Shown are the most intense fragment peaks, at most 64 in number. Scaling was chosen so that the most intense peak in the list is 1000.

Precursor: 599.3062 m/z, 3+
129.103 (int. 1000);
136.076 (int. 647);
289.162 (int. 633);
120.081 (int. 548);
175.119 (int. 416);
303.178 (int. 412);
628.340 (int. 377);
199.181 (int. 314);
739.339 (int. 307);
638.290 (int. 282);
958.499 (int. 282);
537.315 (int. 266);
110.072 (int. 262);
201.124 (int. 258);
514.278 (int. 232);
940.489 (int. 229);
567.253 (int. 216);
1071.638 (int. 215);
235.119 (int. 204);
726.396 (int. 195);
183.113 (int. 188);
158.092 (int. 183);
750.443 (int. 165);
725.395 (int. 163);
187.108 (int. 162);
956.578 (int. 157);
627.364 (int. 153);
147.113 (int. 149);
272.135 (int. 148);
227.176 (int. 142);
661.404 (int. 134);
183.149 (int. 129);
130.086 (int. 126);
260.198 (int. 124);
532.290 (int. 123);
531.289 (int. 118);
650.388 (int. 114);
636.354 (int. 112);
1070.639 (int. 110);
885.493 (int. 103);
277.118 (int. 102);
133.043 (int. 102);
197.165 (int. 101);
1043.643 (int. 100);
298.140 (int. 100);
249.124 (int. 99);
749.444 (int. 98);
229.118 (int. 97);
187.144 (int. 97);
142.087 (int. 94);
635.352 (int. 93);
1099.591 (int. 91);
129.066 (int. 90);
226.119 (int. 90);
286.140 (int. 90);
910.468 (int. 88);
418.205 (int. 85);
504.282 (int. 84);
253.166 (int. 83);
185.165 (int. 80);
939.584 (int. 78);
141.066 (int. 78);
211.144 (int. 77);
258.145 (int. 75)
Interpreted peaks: imm F = 120.081 | imm Y = 136.076 | y1-17 = 158.092 | y1 = 175.119 | int LP-28 = 183.149 | a2 = 201.124 | int LP = 211.144 | b2 = 229.118 | y2-17 = 272.135 | y2 = 289.162 | b4-18 = 514.278 | b4 = 532.290 | y4 = 567.253 | b5-18 = 627.364 | b5-17 = 628.340 | y5 = 638.290 | b6-17 = 725.395 | y6 = 739.339 | b8-18 = 940.489 | b8 = 958.499
Proposed sequence: EVFRLPTDVTAYDNR
Conf.: 99%
Chemical formula: C79H122N22O26; Calculated monoisotopic mass: 1794.8901 Da; Mass error: +3.7 ppm; Bond coverage: 8 of 14; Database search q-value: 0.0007; Source protein: NudC domain-containing protein 1 (Nudcd1, Q6PIP5); Species: Mus musculus; Observed mass: 1794.897 Da

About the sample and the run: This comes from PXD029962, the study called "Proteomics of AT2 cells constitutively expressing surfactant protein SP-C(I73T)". Organism of origin: Mus musculus. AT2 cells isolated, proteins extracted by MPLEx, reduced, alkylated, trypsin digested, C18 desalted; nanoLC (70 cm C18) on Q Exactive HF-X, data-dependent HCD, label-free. Sample conditions: strain: C57BL/6J; material: isolated lung alveolar type 2 cells; genotype: Sftpc I73T knock-in (I73T/CreERT). The digesting enzyme was trypsin. The spectra were recorded with HCD fragmentation.